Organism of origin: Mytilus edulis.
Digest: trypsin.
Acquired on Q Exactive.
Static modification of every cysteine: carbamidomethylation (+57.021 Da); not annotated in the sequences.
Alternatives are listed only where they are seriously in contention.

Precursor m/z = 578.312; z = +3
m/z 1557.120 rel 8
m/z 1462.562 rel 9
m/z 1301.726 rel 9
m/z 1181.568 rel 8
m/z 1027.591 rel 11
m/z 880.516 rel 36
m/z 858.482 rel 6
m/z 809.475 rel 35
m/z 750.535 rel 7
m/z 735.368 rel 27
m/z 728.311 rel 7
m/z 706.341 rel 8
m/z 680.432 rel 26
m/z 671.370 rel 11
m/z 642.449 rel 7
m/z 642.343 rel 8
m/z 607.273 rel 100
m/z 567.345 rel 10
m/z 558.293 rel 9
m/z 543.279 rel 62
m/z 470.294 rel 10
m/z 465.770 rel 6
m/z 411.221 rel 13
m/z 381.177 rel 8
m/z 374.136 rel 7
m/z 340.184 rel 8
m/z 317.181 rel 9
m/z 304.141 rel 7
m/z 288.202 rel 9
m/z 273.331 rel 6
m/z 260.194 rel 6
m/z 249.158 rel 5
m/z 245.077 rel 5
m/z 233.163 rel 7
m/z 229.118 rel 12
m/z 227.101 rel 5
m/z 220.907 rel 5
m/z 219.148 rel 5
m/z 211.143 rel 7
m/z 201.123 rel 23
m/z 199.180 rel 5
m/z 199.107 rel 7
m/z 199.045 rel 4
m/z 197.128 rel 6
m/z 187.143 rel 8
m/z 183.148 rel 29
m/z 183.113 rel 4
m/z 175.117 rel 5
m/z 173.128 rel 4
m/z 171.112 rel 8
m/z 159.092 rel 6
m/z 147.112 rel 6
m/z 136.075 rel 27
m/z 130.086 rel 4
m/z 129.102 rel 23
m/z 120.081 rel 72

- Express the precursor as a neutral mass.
  Result 1731.914 Da; calc: (m/z − 1.00728) × 3.

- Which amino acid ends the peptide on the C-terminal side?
  It is lysine (K).

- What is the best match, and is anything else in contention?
  KIDLPIEAFVPEM(+15.99)SK 99%

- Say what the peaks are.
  {"y5": 607.273, "imm F": 120.081, "y5-CH4SO": 543.279, "b8": 880.516, "b7": 809.475, "int. LP-CO": 183.148, "b6": 680.432, "y1-H2O": 129.102, "int. ID-CO": 201.123, "int. PIEA": 411.221, "int. ID": 229.118, "b4": 470.294, "b5": 567.345, "int. PIEAF": 558.293, "y3-CH4SO": 317.181, "y6-CH4SO": 642.343, "y6": 706.341, "y3": 381.177, "b3-NH3": 340.184, "int. PE-CO": 199.107, "int. LP": 211.143, "y5^2": 304.141, "int. PEM(+15.99)": 374.136, "int. VP": 197.128, "y1": 147.112, "int. PE": 227.101, "y1-NH3": 130.086}

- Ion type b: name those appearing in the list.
  b4, b5, b6, b7 and b8.

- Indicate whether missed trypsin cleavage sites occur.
  The count is 1, after K1.

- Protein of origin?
  HSPA4 (MEDL_61078, A0A8S3UTD7), residues 588 to 602; the same sequence is also encoded elsewhere (other genes: 1).

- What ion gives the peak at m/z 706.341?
  Peak at m/z 706.341, assigned y6: the last 6 residues (VPEMSK), charge 1+.